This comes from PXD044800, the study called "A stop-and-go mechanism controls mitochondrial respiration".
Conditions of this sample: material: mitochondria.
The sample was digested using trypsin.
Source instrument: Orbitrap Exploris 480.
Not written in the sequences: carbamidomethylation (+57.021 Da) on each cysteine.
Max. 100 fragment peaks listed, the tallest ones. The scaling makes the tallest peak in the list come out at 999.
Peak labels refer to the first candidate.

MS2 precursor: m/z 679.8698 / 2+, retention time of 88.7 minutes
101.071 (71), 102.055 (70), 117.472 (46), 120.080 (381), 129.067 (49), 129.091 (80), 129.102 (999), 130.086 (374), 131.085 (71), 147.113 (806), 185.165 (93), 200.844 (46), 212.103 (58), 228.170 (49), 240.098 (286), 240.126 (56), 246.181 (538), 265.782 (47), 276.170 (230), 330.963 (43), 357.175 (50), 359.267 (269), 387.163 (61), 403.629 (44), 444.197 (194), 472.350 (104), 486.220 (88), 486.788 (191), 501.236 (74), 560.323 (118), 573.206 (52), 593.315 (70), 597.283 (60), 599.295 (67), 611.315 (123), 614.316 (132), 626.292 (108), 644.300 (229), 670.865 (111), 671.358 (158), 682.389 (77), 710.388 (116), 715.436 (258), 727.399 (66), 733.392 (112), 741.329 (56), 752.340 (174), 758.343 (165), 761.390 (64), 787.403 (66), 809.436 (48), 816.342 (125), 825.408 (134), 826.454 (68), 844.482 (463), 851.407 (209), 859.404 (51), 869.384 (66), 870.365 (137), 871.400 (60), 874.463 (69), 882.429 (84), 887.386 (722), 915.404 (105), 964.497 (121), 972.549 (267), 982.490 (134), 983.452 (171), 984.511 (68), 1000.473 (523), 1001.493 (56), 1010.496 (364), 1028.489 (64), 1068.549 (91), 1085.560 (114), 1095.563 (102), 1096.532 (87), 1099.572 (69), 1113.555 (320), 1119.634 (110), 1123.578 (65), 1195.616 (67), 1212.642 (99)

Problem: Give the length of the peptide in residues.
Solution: 11 amino acid residues.

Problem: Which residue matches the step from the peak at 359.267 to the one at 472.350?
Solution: Spacing 113.083 -> leucine or isoleucine (L/I), residue mass 113.084.

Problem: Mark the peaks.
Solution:
ion	m/z
y1	147.113
y2	246.181
y3	359.267
y4	472.350
y6	715.436
y7	844.482
y8^2	486.788
y9	1119.634
y9^2	560.323
b2	240.098
b3	387.163
b5	644.300
b6	758.343
b7	887.386
b7^2	444.197
b8	1000.473
b9	1113.555
b10	1212.642
y1-18	129.102
y1-17	130.086
y2-18	228.170
y7-18	826.454
b5-18	626.292
b6-17	741.329
b7-18	869.384
b7-17	870.365
b8-17	983.452
b9-18	1095.563
b9-17	1096.532
b10-17	1195.616
a2	212.103
a9	1085.560
p-18^2	670.865
p-17^2	671.358
int FK	276.170
int NEI	357.175
int ENEI	486.220
imm Q	101.071
imm E	102.055
imm F	120.080

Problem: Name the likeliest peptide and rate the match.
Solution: [Gln->pyro-Glu]-QQFKENEILVK - confident, 99%

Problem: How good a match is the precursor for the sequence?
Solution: The deviation from the calculated m/z of 679.8694 is +0.6 ppm.